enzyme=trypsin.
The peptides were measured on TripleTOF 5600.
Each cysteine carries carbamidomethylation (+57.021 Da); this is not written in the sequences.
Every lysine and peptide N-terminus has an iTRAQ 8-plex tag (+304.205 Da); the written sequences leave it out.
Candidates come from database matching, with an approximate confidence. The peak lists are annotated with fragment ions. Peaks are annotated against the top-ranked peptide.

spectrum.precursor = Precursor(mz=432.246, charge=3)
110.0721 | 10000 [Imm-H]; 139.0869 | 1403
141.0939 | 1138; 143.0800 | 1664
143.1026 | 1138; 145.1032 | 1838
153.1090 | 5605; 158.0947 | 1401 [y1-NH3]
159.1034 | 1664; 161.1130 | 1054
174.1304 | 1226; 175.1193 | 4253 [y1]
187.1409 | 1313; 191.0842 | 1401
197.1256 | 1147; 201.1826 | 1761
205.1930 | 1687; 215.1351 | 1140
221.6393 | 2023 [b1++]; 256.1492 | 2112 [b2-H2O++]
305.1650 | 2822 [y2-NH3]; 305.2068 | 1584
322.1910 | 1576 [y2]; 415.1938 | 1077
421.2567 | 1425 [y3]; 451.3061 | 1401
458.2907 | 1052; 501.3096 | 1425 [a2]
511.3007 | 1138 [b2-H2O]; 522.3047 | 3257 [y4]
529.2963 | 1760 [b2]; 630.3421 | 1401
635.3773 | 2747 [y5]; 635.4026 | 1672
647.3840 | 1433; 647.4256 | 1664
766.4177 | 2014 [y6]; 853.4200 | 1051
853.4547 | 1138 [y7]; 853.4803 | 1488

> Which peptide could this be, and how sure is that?
HSMLTVFR
How sure: firm, 99%
Lower-ranked matches: nothing close

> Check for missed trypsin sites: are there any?
There are none.